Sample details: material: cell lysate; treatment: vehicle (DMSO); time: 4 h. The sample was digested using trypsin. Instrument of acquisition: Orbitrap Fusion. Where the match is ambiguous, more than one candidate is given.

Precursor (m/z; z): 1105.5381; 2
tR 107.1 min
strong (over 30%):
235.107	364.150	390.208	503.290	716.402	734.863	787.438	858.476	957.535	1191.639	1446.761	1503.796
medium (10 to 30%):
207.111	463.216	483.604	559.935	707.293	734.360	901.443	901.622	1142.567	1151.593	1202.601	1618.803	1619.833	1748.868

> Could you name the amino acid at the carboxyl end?
R, arginine.

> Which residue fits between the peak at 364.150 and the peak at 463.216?
Delta = 99.066; match: valine (V) (residue mass 99.068).

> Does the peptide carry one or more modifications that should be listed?
Modifications to report: none.

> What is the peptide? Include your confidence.
YAEVEDGPGTSFVAANVINTR (confidence 99%)

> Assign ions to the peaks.
y3: 390.208
y4: 503.290
y6: 716.402
y7: 787.438
y8: 858.476
y9: 957.535
y11: 1191.639
y14: 1446.761
y15: 1503.796
y16: 1618.803
b2: 235.107
b3: 364.150
b4: 463.216
b6: 707.293
a2: 207.111